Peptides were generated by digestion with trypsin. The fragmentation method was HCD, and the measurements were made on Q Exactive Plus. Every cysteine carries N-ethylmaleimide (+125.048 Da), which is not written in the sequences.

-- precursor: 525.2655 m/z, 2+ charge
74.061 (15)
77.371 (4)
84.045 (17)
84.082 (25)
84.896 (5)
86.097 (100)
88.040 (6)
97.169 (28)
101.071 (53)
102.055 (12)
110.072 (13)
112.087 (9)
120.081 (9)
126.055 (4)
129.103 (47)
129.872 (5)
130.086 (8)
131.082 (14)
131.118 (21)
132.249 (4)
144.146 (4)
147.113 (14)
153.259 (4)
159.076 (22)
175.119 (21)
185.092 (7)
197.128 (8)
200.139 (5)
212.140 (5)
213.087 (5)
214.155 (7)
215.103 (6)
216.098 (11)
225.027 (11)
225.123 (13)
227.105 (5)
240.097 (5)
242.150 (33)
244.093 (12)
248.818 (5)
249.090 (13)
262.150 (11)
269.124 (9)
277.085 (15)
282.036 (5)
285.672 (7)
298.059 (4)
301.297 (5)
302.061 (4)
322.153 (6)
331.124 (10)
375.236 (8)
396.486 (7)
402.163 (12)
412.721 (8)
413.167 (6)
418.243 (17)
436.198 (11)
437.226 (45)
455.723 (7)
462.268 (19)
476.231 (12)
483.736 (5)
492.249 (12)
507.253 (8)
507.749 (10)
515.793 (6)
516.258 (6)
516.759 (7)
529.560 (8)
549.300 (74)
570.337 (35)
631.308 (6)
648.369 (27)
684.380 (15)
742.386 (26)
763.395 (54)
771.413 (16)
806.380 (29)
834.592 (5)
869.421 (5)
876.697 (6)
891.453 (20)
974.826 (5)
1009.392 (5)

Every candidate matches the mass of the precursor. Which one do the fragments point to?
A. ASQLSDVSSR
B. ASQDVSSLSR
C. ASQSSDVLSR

The answer is B. Matched b and y ions per candidate: 5 for A, 10 for B and 6 for C.

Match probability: 0.99
Marked peaks:
175.119	y1
262.150	y2
375.236	y3
462.268	y4
549.300	y5
648.369	y6
763.395	y7
891.453	y8
159.076	b2
402.163	b4
437.226	y8-H2O^2
269.124	b3-H2O
131.082	a2
516.258	precursor-H2O^2
331.124	int. SQD
84.045	imm(Q-NH3)
86.097	imm(L/I)
88.040	imm(D)
101.071	imm(Q)
112.087	imm(R-NH3)
516.759	precursor-H2O^2 M+1